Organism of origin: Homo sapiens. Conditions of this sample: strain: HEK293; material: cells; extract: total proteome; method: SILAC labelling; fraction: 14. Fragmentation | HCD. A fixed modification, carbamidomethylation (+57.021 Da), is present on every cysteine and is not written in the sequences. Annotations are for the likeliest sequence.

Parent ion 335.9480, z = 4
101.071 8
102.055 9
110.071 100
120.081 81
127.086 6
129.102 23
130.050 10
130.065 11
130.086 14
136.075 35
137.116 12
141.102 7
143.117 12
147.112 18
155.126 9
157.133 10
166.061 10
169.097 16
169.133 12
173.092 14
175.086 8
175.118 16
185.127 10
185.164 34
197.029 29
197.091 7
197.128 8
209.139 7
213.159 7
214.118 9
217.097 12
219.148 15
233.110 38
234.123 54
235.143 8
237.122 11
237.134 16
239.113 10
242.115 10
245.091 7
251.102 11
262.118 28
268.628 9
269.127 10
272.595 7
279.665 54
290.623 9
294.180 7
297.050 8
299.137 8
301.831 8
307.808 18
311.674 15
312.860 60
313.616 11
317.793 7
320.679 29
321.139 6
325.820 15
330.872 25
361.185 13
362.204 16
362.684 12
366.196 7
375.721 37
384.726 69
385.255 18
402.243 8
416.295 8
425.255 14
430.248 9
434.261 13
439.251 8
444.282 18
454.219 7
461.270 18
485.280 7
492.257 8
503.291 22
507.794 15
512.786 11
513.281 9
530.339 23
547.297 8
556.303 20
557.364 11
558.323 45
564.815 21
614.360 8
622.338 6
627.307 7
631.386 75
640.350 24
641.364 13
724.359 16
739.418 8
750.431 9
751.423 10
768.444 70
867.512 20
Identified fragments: imm(H) (110.071) | imm(F) (120.081) | y1-H2O (129.102) | y1-NH3 (130.086) | y1 (147.112) | a2 (185.164) | b2 (213.159) | int. VNF (361.185) | y6-H2O(2+) (375.721) | y6(2+) (384.726) | y3 (416.295) | y7-H2O(2+) (425.255) | y7(2+) (434.261) | int. TNLR (485.280) | y8(2+) (507.794) | y4 (530.339) | y9(2+) (564.815) | y5 (631.386) | y6-H2O (750.431) | y6-NH3 (751.423) | y6 (768.444) | y7 (867.512)
Possible identities:
#1 IVNFVHTNLRK | confident, 99%
Elemental formula: C61H101N19O15; Monoisotopic mass: 1339.7725 Da; From protein: Large ribosomal subunit protein uL4 (RPL4, P36578); Residues: 36-46